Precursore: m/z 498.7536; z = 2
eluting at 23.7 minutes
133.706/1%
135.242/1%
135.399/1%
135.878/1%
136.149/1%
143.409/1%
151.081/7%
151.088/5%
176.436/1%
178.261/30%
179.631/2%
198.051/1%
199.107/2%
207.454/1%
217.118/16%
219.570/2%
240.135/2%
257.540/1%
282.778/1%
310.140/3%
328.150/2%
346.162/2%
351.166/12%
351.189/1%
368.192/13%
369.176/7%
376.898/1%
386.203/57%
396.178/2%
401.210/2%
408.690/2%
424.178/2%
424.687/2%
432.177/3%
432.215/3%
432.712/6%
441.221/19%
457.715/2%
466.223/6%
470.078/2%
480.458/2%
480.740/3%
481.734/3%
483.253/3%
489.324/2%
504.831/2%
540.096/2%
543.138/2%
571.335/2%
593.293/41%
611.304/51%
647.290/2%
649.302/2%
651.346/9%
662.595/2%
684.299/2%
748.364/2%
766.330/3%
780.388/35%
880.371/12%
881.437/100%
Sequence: KEQPPAETP (firm)
Modifications: none | Theoretical neutral mass: 995.4924 Da | Taxon: Homo sapiens | Stretches of unproven order: K1-Q3, P5-A6
Ion assignments: 199.107 (y2-H2O) | 217.118 (y2) | 240.135 (b2-H2O) | 328.150 (y3-H2O) | 346.162 (y3) | 368.192 (b3-H2O) | 369.176 (b3-NH3) | 386.203 (b3) | 432.215 (b8-H2O++) | 432.712 (b8-NH3++) | 441.221 (b8++) | 483.253 (b4) | 593.293 (y6-H2O) | 611.304 (y6) | 651.346 (b6) | 780.388 (b7) | 881.437 (b8)

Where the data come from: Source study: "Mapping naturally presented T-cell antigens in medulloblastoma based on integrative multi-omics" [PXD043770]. The sample was prepared from Homo sapiens. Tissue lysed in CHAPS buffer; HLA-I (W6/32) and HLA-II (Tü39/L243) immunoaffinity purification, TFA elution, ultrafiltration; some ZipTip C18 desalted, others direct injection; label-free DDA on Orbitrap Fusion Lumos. No protease step here; the peptides were measured undigested. Instrument used: Orbitrap Fusion Lumos. Fragmentation used: CID.